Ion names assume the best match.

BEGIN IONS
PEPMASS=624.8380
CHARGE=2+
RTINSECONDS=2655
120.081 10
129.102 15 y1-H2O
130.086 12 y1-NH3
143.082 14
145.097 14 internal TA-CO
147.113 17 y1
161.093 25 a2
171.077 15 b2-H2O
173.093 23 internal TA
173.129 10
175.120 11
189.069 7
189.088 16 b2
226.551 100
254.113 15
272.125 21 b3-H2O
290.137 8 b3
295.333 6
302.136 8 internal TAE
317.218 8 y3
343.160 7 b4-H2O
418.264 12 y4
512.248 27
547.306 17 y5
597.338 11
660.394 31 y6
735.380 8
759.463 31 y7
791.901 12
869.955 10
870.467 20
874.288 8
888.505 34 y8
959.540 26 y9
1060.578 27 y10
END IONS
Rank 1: STTAEVLETGIK
Assignment confidence: 99%
Also possible: none found
Monoisotopic mass: 1247.6609 Da; Matched intensity: 57%; Backbone bonds with an ion: 9 of 11; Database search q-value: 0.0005; Measured neutral mass: 1247.661 Da; Order not fixed by the main ion series: S1-T2, G10-I11

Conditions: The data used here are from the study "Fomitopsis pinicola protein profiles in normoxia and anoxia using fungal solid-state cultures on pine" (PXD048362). Biological source: Fomitopsis pinicola. The protease used was trypsin. Analysis was carried out on Orbitrap Exploris 480.